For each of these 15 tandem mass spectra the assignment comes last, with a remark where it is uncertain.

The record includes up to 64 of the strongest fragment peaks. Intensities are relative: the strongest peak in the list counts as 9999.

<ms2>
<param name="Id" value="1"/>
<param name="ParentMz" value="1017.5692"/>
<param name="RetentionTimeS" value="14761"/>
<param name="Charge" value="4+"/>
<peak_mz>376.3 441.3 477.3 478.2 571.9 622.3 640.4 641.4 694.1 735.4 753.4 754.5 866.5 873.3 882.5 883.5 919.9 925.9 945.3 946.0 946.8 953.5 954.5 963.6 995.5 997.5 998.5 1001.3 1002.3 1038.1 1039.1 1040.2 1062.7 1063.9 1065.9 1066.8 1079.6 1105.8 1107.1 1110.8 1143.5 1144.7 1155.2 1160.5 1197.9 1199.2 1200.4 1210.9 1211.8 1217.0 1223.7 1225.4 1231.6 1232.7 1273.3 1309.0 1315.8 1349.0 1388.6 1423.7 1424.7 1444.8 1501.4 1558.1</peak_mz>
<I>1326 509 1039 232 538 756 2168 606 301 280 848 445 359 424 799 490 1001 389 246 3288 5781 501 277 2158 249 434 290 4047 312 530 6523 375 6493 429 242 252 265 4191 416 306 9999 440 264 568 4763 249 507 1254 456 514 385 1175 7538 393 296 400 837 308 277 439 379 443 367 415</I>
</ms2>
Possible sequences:
  (tmt)-SAPALAC(cam)GN(deam)AMIFK(tmt)PSPFTPVSALLLAEIYTK(tmt) (prob. 40%)
  (tmt)-SAPALAC(cam)GNAMIFK(tmt)PSPFTPVSALLLAEIYTK(tmt) at M+1 (prob. 15%)
  anything else (prob. 45%)
Precursor neutral mass: 4066.248 Da
Fragment ions, assuming the first:
376.3  y1
477.3  y2
478.2  y2 M+1
622.3  y3-H2O
640.4  y3
735.4  y4-H2O
753.4  y4
754.5  y4 M+1
946.8  b14^2
953.5  y6
954.5  y6 M+1
1066.8  y7
1079.6  y18-H2O^2
1143.5  b10
1144.7  b10 M+1
1210.9  b19^2
1444.8  b24^2
1501.4  b25^2
1558.1  b26^2

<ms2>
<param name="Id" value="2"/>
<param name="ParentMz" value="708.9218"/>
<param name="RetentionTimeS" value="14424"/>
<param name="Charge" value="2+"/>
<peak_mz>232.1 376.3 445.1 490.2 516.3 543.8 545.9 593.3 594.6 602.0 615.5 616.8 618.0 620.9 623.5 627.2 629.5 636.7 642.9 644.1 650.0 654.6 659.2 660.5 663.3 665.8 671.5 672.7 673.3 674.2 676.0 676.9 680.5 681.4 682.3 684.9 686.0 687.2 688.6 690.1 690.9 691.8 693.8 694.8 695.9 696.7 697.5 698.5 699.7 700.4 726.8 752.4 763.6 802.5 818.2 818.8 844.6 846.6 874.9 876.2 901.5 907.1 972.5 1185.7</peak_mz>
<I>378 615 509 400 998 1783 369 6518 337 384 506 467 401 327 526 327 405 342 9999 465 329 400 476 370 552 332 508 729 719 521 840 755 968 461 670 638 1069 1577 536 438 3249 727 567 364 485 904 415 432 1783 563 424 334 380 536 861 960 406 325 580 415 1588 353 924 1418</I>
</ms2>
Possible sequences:
  (tmt)-FGLALAVAGGVVN (prob. 90%)
Formula: C63[13C]4H110N15[15N]O17 | Monoisotopic mass: 1415.8339 Da | Mass error: -3.5 ppm | Backbone bonds with an ion: 4 of 12 | Precursor neutral mass: 1415.829 Da | Order not shown by the fragments: F1-A6, G9-V11, V12-N13
Fragment ions:
232.1  y2
445.1  y5
516.3  y6
699.7  p-H2O^2
802.5  b6
901.5  b7
972.5  b8
1185.7  b11

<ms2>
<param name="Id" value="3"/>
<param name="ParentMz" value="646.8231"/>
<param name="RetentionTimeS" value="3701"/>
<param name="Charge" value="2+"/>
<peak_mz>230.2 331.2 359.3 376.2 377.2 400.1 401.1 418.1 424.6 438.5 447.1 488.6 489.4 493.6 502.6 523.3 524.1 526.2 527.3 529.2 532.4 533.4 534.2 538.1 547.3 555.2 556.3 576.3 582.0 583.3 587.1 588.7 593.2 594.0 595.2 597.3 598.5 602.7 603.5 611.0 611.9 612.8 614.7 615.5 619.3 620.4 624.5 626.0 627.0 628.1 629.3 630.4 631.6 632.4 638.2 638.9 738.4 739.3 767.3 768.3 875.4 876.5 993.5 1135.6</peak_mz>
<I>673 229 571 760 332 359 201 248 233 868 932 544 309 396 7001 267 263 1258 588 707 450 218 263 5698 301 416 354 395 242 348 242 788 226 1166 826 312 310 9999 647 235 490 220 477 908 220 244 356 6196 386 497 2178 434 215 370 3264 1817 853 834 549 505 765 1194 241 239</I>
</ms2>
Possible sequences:
  (tmt)-AGPAPDHQAEA (prob. 95%)
Formula: C52[13C]4H86N15[15N]O19 | Monoisotopic mass: 1291.6360 Da | Mass error: -3.3 ppm | Backbone bonds with an ion: 5 of 10 | Precursor neutral mass: 1291.632 Da | Order not shown by the fragments: A1-A4, P5-D6, A9-E10
Fragment ions:
400.1  y4-H2O
418.1  y4
438.5  b7^2
502.6  b8^2
526.2  b4
527.3  b4 M+1
538.1  b9^2 or y5-NH3
555.2  y5
602.7  b10^2
638.2  p-H2O^2
738.4  b6
767.3  y7
875.4  b7

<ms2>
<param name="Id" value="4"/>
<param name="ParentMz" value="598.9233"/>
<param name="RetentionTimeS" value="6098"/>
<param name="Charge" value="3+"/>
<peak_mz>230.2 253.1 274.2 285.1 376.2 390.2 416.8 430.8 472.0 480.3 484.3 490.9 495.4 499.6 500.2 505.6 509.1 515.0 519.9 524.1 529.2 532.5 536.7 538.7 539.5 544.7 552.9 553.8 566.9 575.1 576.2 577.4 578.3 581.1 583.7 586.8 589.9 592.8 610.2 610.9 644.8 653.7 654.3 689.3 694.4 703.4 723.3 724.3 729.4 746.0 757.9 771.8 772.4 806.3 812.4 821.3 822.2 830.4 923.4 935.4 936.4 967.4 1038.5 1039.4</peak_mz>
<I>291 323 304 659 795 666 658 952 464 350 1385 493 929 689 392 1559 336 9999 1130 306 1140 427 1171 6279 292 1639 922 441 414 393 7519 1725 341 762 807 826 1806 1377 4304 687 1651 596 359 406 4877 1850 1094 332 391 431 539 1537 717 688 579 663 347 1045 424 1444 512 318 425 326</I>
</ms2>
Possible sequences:
  (tmt)-AC(cam)DFHEDDSVHAY (prob. 99%)
Formula: C74[13C]4H108N19[15N]O27S | Monoisotopic mass: 1793.7518 Da | Mass error: -2.1 ppm | Backbone bonds with an ion: 7 of 12 | From protein: Endonuclease (Endog, A6JTV7) | Precursor neutral mass: 1793.748 Da | Order not shown by the fragments: A1-F4, D8-V10
Fragment ions:
253.1  y2
390.2  y3
430.8  b5^2
495.4  b6^2
515.0  b11^3
536.7  y9^2
538.7  b12^3
552.9  b7^2
576.2  y5 or b3
610.2  y10^2 or b8^2
644.8  b9-H2O^2
694.4  b10-H2O^2
703.4  b10^2
723.3  b4
724.3  b4 M+1
771.8  b11^2
806.3  y7
935.4  y8
936.4  y8 M+1

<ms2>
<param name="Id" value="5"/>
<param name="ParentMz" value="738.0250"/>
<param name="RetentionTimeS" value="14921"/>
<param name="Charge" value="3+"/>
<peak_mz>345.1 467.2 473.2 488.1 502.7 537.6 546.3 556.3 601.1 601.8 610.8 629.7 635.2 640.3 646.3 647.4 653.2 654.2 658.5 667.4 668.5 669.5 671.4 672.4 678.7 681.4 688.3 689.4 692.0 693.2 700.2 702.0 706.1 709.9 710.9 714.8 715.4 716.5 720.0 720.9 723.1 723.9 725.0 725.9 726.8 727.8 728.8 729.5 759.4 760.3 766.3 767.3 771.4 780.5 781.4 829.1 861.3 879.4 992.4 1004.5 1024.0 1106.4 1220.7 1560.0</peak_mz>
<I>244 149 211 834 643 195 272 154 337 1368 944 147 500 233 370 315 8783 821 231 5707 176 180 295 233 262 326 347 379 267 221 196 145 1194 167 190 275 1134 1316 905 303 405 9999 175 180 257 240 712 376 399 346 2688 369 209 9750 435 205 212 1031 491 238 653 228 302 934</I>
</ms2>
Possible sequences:
  (tmt)-VADSSPFASELLIPDDC(cam)F (prob. 90%)
Formula: C96[13C]4H151N20[15N]O33S | Monoisotopic mass: 2211.0608 Da | Mass error: -3.5 ppm | Backbone bonds with an ion: 9 of 17 | From protein: Macrophage-capping protein (Capg, Q6AYC4) | Precursor neutral mass: 2211.053 Da | Order not shown by the fragments: V1-S5, P6-A8, D15-C17
Fragment ions:
546.3  b9^2
601.8  b10-H2O^2
610.8  b10^2
635.2  y5-H2O
653.2  y5
654.2  y5 M+1
658.5  b11-H2O^2
667.4  b11^2
671.4  b5-H2O
689.4  b5
723.9  b12^2
766.3  y6
767.3  y6 M+1
780.5  b13^2
829.1  b14^2
879.4  y7
992.4  y8
1004.5  b8
1024.0  b17^2
1220.7  b10
1560.0  b13

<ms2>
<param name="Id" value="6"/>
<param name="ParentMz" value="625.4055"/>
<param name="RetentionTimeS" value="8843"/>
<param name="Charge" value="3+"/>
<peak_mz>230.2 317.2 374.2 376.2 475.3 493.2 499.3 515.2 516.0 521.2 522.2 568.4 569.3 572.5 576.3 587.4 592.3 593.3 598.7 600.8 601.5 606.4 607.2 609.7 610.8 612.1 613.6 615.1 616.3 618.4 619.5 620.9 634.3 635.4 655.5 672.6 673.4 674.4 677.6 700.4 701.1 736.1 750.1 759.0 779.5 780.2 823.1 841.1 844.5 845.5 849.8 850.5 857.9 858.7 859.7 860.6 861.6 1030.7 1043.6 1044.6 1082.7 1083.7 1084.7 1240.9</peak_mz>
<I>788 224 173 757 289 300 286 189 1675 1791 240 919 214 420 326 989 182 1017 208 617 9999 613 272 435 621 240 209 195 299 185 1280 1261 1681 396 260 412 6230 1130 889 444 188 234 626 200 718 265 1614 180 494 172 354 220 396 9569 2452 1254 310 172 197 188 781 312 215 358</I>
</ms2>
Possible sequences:
  (tmt)-SGFIPLK(tmt)PTVK(tmt) (prob. 99%)
Formula: C81[13C]12H155N16[15N]3O20 | Monoisotopic mass: 1873.2009 Da | Mass error: -3.3 ppm | Backbone bonds with an ion: 10 of 10 | Precursor neutral mass: 1873.195 Da | Order not shown by the fragments: none
Fragment ions:
317.2  b1
374.2  b2
376.2  y1
475.3  y2
493.2  a3
516.0  y5^2
521.2  b3
522.2  b3 M+1
572.5  y6^2
576.3  y3
601.5  b7^2
606.4  a4
616.3  b4-H2O
619.5  p-H2O^3
620.9  y7^2
634.3  b4
635.4  b4 M+1
673.4  y4
674.4  y4 M+1
677.6  y8^2
700.4  b9^2
750.1  b10^2
779.5  y10^2
844.5  b6
845.5  b6 M+1
1030.7  y5
1240.9  y7

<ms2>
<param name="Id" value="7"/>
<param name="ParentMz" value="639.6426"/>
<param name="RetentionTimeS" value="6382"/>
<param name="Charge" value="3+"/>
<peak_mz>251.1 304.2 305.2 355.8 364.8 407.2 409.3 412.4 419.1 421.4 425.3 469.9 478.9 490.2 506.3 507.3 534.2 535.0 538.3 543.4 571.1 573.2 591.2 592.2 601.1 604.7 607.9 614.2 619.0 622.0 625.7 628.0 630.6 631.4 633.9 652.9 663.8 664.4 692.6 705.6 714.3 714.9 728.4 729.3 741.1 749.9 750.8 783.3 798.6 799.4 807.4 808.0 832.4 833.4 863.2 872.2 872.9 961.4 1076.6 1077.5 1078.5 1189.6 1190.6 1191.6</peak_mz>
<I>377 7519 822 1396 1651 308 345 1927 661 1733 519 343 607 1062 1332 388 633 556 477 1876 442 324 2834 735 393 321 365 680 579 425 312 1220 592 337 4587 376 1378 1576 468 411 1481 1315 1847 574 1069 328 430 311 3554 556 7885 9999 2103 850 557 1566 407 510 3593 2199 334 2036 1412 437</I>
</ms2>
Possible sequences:
  (tmt)-LYPNDEDIHTAN(deam)ER (prob. 99%)
Formula: C79[13C]4H126N21[15N]O30 | Monoisotopic mass: 1915.9115 Da | Mass error: -2.9 ppm | Backbone bonds with an ion: 10 of 13 | From protein: Argininosuccinate lyase (Asl, P20673) | Precursor neutral mass: 1915.906 Da | Order not shown by the fragments: L1-Y2, P3-D5
Fragment ions:
304.2  y2
364.8  y6^2
412.4  y7-H2O^2
419.1  y3
421.4  y7^2
478.9  y8^2
490.2  y4
506.3  b2
507.3  b2 M+1
543.4  y9^2
573.2  y5-H2O
591.2  y5
592.2  y5 M+1
633.9  p-H2O^3
663.8  b9^2
714.3  b10^2
728.4  y6
729.3  y6 M+1
741.1  b11-H2O^2
749.9  b11^2
798.6  b12-H2O^2
807.4  b12^2
832.4  b5
833.4  b5 M+1
872.2  b13^2
961.4  b6
1076.6  b7
1077.5  b7 M+1
1189.6  b8
1190.6  b8 M+1

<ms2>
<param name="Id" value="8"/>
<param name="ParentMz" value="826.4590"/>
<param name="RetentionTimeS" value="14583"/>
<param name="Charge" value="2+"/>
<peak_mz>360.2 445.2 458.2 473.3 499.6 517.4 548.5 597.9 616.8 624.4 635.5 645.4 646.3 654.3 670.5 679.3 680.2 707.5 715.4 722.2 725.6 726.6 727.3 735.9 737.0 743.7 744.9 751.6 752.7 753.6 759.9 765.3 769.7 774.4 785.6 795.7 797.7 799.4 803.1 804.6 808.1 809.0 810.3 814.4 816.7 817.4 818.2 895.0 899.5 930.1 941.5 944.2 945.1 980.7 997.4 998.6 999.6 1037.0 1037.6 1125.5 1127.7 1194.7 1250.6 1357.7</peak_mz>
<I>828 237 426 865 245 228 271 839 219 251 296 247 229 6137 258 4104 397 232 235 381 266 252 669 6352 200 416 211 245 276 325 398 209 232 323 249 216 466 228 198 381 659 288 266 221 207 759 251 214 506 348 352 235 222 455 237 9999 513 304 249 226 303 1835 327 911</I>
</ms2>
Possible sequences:
  (tmt)-LAEELNVPVYLY (prob. 99%)
Formula: C76[13C]4H123N14[15N]O22 | Monoisotopic mass: 1650.9072 Da | Mass error: -2.2 ppm | Backbone bonds with an ion: 5 of 11 | From protein: Formimidoyltransferase-cyclodeaminase (Ftcd, O88618) | Precursor neutral mass: 1650.903 Da | Order not shown by the fragments: L1-L5, P8-V9, L11-Y12
Fragment ions:
458.2  y3
654.3  y5
753.6  y6
785.6  b5
817.4  p-H2O^2
899.5  b6
998.6  b7
999.6  b7 M+1
1194.7  b9
1357.7  b10

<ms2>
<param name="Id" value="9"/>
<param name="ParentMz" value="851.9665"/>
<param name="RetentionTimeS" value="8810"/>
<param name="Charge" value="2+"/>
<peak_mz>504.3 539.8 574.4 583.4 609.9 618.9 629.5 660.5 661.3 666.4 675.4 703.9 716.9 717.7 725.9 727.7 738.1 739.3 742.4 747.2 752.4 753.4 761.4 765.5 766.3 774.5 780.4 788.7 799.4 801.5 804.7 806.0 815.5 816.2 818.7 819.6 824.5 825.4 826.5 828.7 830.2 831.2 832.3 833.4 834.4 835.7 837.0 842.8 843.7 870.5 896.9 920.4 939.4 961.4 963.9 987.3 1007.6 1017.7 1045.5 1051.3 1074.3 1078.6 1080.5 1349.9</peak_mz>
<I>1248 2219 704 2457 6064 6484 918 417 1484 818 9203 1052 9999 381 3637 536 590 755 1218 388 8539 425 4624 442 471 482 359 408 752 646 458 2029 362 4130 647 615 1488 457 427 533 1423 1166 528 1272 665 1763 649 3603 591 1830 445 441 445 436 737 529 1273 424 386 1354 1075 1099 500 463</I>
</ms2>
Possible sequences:
  (tmt)-ASAGLLGAHASAITAY (prob. 99%)
Formula: C73[13C]4H124N19[15N]O23 | Monoisotopic mass: 1701.9253 Da | Mass error: -4.0 ppm | Backbone bonds with an ion: 11 of 15 | Precursor neutral mass: 1701.918 Da | Order not shown by the fragments: A1-L5
Fragment ions:
504.3  b9^2
539.8  b10^2
583.4  b11^2
618.9  b12^2
629.5  b5
675.4  b13^2
725.9  b14^2
742.4  b6
761.4  b15^2
799.4  b7
833.4  y8
834.4  y8 M+1
842.8  p-H2O^2
870.5  b8
961.4  y10
1007.6  b9
1078.6  b10

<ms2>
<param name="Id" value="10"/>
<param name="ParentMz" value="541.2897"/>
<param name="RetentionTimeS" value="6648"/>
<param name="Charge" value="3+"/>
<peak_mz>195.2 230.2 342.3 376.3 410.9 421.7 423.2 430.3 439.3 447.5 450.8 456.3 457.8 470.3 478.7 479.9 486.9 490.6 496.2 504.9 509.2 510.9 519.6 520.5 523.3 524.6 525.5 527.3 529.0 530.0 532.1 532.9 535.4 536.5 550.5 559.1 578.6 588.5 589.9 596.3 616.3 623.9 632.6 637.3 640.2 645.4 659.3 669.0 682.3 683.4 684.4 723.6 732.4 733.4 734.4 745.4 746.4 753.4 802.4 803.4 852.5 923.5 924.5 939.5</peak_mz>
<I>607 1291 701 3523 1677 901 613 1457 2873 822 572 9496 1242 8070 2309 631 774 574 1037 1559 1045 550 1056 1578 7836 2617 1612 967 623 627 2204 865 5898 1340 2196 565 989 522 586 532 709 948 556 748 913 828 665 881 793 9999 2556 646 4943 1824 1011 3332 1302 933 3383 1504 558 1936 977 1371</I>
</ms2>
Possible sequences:
  (tmt)-ILC(cam)EGHC(cam)FK(tmt) (prob. 99%)
Formula: C66[13C]8H118N16[15N]2O18S2 | Monoisotopic mass: 1620.8522 Da | Mass error: -3.0 ppm | Backbone bonds with an ion: 8 of 8 | Precursor neutral mass: 1620.847 Da | Order not shown by the fragments: none
Fragment ions:
342.3  y3^2
376.3  y1
410.9  y4^2
439.3  y5^2
456.3  b2
470.3  b6^2
523.3  y2
535.4  p-H2O^3
550.5  b7^2
588.5  a3
616.3  b3
623.9  b8^2
640.2  y8^2
683.4  y3
684.4  y3 M+1
745.4  b4
746.4  b4 M+1
802.4  b5
803.4  b5 M+1
939.5  b6

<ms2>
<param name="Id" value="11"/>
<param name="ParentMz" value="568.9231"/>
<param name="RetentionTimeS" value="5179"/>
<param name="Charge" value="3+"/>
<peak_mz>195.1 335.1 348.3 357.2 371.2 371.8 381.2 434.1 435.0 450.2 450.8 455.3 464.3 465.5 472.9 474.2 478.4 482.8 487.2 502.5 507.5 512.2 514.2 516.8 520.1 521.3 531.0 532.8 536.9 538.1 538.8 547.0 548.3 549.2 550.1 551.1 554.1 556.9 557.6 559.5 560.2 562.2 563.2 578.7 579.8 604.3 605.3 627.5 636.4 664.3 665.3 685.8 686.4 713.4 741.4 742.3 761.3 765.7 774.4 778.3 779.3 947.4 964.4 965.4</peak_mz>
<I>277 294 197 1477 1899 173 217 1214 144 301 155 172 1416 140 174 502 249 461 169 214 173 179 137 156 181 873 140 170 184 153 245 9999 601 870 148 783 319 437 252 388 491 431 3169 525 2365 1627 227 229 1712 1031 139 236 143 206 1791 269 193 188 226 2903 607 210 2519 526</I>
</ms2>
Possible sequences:
  (tmt)-TTDGHWNDDVC(cam)R (prob. 99%)
Formula: C67[13C]4H106N21[15N]O25S | Monoisotopic mass: 1703.7525 Da | Mass error: -2.9 ppm | Backbone bonds with an ion: 8 of 11 | From protein: Asialoglycoprotein receptor 1 (Asgr1, P02706) | Precursor neutral mass: 1703.747 Da | Order not shown by the fragments: T1-D3, C11-R12
Fragment ions:
335.1  y2
371.2  b5^2
434.1  y3
435.0  y3 M+1
464.3  b6^2
482.8  y7^2
521.3  b7^2
549.2  y4
550.1  y4 M+1
551.1  y8^2
563.2  p-H2O^3
578.7  b8^2
579.8  y9^2
604.3  b4
605.3  b4 M+1
636.4  b9^2
664.3  y5
665.3  y5 M+1
685.8  b10^2
741.4  b5
742.3  b5 M+1
778.3  y6
779.3  y6 M+1
947.4  y7-NH3
964.4  y7
965.4  y7 M+1

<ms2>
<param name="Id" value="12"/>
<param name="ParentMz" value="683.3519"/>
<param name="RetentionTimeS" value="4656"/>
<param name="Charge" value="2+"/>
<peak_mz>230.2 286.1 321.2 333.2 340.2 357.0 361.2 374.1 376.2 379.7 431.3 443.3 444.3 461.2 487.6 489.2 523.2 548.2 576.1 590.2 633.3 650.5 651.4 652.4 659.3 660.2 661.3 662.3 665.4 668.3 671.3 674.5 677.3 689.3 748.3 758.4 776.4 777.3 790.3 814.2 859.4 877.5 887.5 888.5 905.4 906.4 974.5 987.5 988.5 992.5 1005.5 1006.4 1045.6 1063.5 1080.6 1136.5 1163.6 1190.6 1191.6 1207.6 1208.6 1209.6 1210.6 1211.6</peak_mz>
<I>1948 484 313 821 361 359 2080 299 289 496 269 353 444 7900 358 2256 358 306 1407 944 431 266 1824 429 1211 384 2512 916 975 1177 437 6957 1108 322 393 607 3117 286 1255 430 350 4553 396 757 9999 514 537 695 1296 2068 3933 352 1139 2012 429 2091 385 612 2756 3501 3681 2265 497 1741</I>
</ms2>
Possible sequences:
  (tmt)-MQSTVESAQR (prob. 99%)
Formula: C52[13C]4H97N16[15N]O20S | Monoisotopic mass: 1364.6921 Da | Mass error: -2.1 ppm | Backbone bonds with an ion: 9 of 9 | From protein: C-1-tetrahydrofolate synthase, cytoplasmic (Mthfd1, P27653) | Precursor neutral mass: 1364.689 Da | Order not shown by the fragments: none
Fragment ions:
286.1  y2-NH3
333.2  a1
361.2  b1
374.1  y3
443.3  y4-H2O
444.3  y4-NH3
461.2  y4 or a2
489.2  b2
548.2  a3
576.1  b3
590.2  y5
659.3  b4-H2O
671.3  y6-H2O
674.5  p-H2O^2
677.3  b4
689.3  y6
758.4  b5-H2O
776.4  b5
777.3  b5 M+1
790.3  y7
859.4  y8-H2O
877.5  y8
887.5  b6-H2O
888.5  b6-NH3
905.4  b6
906.4  b6 M+1
974.5  b7-H2O
987.5  y9-H2O
988.5  y9-NH3
992.5  b7
1005.5  y9
1006.4  y9 M+1
1045.6  b8-H2O
1063.5  b8
1163.6  a9
1191.6  b9

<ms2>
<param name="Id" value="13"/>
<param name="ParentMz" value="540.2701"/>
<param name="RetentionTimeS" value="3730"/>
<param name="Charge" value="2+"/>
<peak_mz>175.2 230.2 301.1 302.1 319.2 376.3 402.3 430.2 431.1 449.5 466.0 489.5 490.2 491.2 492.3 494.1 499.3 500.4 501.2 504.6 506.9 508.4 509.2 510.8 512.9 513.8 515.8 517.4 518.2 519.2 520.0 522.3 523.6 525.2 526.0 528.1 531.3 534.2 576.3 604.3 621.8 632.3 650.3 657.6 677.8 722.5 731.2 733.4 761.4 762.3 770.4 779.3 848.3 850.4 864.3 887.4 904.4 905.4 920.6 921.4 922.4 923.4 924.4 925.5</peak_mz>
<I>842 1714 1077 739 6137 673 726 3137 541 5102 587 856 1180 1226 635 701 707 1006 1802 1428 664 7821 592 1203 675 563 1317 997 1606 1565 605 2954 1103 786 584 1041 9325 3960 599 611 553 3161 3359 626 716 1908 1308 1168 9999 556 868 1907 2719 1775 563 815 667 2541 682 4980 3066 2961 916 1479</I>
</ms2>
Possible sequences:
  (tmt)-AEAMESGR (prob. 99%)
Formula: C40[13C]4H75N12[15N]O16S | Monoisotopic mass: 1078.5280 Da | Mass error: -2.2 ppm | Backbone bonds with an ion: 7 of 7 | From protein: Hydroxyproline dehydrogenase (Prodh2, Q2V057) | Precursor neutral mass: 1078.526 Da | Order not shown by the fragments: none
Fragment ions:
175.2  y1
301.1  b1 or y3-H2O
319.2  y3
402.3  a2
430.2  b2
501.2  b3
531.3  p-H2O^2
604.3  a4
632.3  b4
650.3  y6
733.4  a5
761.4  b5
779.3  y7
848.3  b6
887.4  b7-H2O
905.4  b7

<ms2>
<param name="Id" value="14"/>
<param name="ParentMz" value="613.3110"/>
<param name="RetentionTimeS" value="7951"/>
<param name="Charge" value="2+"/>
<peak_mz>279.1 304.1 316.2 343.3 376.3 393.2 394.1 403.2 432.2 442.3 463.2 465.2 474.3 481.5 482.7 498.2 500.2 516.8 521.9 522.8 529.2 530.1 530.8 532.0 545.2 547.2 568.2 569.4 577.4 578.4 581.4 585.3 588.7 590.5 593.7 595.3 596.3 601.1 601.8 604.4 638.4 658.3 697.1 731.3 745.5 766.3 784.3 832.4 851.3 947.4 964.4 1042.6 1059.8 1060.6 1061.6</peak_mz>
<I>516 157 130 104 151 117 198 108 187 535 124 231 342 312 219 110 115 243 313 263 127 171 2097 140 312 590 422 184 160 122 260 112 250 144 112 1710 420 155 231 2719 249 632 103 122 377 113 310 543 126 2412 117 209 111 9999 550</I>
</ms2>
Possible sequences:
  (tmt)-LVSESSDIM(ox) (prob. 99%)
Formula: C48[13C]4H89N10[15N]O20S | Monoisotopic mass: 1224.6111 Da | Mass error: -2.9 ppm | Backbone bonds with an ion: 6 of 8 | Precursor neutral mass: 1224.607 Da | Order not shown by the fragments: L1-V2, S3-E4
Fragment ions:
279.1  y2
442.3  b2
568.2  y5
569.4  y5 M+1
604.4  p-H2O^2
658.3  b4
745.5  b5
784.3  y7
832.4  b6
947.4  b7
1042.6  b8-H2O
1060.6  b8
1061.6  b8 M+1

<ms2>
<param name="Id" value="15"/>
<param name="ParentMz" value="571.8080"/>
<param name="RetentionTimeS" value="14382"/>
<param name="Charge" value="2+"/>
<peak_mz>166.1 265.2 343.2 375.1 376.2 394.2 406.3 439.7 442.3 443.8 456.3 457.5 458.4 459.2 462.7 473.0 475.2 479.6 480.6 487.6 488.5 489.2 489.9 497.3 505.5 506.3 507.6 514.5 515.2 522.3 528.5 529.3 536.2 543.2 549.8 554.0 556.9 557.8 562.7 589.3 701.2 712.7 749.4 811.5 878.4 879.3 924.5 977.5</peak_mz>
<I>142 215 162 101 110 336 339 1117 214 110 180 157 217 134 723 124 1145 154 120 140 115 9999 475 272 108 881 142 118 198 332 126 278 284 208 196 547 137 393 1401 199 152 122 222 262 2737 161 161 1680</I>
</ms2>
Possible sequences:
  (tmt)-LVFC(cam)EVF (prob. 99%)
Formula: C52[13C]4H84N9[15N]O13S | Monoisotopic mass: 1141.6045 Da | Mass error: -2.6 ppm | Backbone bonds with an ion: 4 of 6 | Precursor neutral mass: 1141.601 Da | Order not shown by the fragments: L1-V2, F3-C4
Fragment ions:
166.1  y1
265.2  y2
394.2  y3
442.3  b2
536.2  y4-H2O
562.7  p-H2O^2
749.4  b4
878.4  b5
879.3  b5 M+1
977.5  b6

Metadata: This sample is of Rattus norvegicus origin. Sample details: strain: Han Wistar (RjHan:WI); time: 12 weeks on diet; diet: CDAA and CSAA animals mixed in one TMT plex. The protease used was trypsin. Instrument = Orbitrap Fusion Lumos; fragmentation = CID. Fragment m/z values are accurate only to about 0.5.